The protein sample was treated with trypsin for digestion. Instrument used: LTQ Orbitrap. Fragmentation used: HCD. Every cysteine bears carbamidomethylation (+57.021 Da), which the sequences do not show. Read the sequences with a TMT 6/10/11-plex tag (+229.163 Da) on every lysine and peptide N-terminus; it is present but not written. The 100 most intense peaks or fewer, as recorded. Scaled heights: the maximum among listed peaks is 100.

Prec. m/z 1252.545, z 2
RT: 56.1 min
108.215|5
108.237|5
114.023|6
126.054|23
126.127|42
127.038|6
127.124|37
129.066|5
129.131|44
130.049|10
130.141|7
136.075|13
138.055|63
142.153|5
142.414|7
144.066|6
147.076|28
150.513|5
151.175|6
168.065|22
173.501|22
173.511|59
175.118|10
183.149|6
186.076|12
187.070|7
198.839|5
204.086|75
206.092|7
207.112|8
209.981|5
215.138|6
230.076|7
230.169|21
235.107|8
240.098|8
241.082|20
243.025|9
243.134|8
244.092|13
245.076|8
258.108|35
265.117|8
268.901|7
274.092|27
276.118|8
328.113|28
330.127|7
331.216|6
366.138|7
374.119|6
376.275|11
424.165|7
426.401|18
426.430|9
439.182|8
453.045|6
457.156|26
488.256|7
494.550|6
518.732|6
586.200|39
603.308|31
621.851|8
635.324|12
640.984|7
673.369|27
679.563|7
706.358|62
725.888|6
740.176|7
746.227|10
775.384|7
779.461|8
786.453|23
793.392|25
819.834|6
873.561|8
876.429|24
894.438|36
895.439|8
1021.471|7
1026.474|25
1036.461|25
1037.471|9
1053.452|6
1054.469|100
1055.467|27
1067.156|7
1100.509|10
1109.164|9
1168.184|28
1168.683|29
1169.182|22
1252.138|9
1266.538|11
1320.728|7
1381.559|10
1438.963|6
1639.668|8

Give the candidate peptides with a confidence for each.
  EEFASTCPDDEEIELAYEQ (0.99)

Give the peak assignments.
126.13 reporter ion
127.12 reporter ion
129.07 y1-H2O
129.13 reporter ion
130.14 reporter ion
136.08 Imm-Y
147.08 y1
230.17 whole tag
258.11 y2-H2O
276.12 y2
328.11 internal-PDD
331.22 a1
374.12 internal-DEE
439.18 y3
457.16 internal-PDDE
488.26 b2
586.20 internal-PDDEE
635.32 b3
706.36 b4
775.38 b5-H2O
793.39 b5
876.43 b6-H2O
894.44 b6
895.44 b6 iso1
1026.47 a7
1036.46 b7-H2O
1037.47 b7-H2O iso1
1054.47 b7
1055.47 b7 iso1
1266.54 b9
1381.56 b10
1639.67 b12

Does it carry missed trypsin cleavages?
No missed sites.

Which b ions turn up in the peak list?
b2, b3, b4, b5, b6, b7, b9, b10 and b12.

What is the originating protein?
Chloride intracellular channel protein 1 (CLIC1, O00299), residues 217 to 235.